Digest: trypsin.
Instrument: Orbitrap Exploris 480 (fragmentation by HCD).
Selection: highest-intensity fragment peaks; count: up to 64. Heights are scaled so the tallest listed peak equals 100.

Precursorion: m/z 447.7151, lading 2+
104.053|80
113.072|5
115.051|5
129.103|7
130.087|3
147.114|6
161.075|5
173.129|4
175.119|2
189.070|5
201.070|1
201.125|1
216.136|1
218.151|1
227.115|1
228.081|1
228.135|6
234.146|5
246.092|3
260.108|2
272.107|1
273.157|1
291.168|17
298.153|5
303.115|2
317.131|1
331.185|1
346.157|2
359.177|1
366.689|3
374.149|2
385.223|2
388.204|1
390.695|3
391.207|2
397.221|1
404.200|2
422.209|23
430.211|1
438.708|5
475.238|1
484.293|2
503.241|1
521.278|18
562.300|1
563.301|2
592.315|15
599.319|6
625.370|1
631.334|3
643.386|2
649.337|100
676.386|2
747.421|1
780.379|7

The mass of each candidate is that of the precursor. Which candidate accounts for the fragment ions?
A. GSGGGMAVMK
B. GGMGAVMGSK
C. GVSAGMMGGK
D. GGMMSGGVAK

The answer is B, GGMGAVMGSK. Matches among the b and y ions: 1 for A, 13 for B, 1 for C and 8 for D.

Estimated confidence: near certain
What each peak is:
mz,ion
104.053,imm. M
115.051,b2
129.103,y1-H2O
130.087,y1-NH3
147.114,y1
161.075,int GM-CO
189.070,int GM
216.136,y2-H2O
228.081,b3-H2O
228.135,int GAV
234.146,y2
246.092,b3
260.108,int MGA
273.157,y3-H2O
291.168,y3
303.115,b4
317.131,int GMGA
346.157,a5
359.177,int MGAV
374.149,b5
390.695,y8 2+
404.200,y4-H2O
422.209,y4
438.708,parent-H2O 2+
521.278,y5
592.315,y6
649.337,y7
780.379,y8